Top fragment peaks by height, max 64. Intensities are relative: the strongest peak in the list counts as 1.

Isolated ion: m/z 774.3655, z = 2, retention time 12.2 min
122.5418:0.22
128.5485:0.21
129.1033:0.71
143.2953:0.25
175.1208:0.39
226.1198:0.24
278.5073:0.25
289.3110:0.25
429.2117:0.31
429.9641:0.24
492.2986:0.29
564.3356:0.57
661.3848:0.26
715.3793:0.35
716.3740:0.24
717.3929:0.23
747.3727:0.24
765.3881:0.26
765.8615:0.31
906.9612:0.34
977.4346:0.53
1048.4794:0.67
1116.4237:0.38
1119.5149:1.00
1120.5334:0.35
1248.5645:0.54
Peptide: GNKEAADDAAVEAMR
Probability: 90%
Elemental formula: C61H102N20O25S | Precursor error: +7.7 ppm | Share of listed intensity explained: 41% | Taxon: Acididesulfobacillus acetoxydans | Measured neutral mass: 1546.716 Da
Ion assignments: 175.12 y1, 429.21 b4, 747.37 y7, 765.86 prec-NH3++, 977.43 y9, 1048.48 y10, 1119.51 y11, 1248.56 y12

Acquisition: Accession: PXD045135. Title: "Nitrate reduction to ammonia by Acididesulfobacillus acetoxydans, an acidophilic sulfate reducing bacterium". Sample source (organism): Acididesulfobacillus acetoxydans. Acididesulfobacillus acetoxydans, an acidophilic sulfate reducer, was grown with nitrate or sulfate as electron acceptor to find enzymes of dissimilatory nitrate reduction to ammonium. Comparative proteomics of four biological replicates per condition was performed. Conditions of this sample: strain: DSM 29876; material: cells; medium: anoxic basal medium with glycerol and yeast extract; time: mid-exponential phase; treatment: nitrate as electron acceptor (20 mM nitrate). The protease here was trypsin. Instrument = Orbitrap Exploris 480; fragmentation = HCD.